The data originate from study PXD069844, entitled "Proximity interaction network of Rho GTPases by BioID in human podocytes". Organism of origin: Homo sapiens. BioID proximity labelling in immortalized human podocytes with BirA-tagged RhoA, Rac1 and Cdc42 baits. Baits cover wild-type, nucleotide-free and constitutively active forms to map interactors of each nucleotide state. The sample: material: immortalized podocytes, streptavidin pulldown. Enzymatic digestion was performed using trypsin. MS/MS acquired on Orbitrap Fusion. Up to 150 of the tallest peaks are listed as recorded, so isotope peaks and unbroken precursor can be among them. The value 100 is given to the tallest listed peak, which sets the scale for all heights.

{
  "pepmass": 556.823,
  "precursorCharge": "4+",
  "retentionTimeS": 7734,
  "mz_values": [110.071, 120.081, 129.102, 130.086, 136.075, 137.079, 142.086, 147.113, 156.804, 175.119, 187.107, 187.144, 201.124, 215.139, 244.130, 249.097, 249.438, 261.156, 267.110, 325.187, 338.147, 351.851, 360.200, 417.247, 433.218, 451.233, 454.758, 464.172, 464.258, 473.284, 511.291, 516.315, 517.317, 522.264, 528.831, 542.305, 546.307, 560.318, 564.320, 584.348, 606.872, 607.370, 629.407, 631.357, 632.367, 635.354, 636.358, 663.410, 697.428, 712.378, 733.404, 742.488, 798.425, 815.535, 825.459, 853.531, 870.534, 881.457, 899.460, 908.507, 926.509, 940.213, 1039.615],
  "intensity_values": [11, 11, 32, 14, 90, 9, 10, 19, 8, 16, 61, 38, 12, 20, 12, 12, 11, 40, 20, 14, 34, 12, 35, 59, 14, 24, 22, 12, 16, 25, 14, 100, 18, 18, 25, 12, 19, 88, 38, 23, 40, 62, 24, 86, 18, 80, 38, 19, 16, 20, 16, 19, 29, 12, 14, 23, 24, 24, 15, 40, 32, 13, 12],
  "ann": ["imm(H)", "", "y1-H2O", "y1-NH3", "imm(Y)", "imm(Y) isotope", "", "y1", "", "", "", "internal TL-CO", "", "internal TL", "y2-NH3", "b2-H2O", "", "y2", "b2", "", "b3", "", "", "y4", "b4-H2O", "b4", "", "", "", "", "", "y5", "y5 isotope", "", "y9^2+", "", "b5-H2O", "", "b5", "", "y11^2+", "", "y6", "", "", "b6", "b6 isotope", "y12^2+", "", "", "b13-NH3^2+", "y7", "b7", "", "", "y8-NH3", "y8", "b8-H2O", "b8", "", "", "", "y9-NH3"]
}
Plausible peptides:
* EHALLAYTLGVK[Carboxymethyl]QLIVGVNK (likely)
Observed mass: 2223.263 Da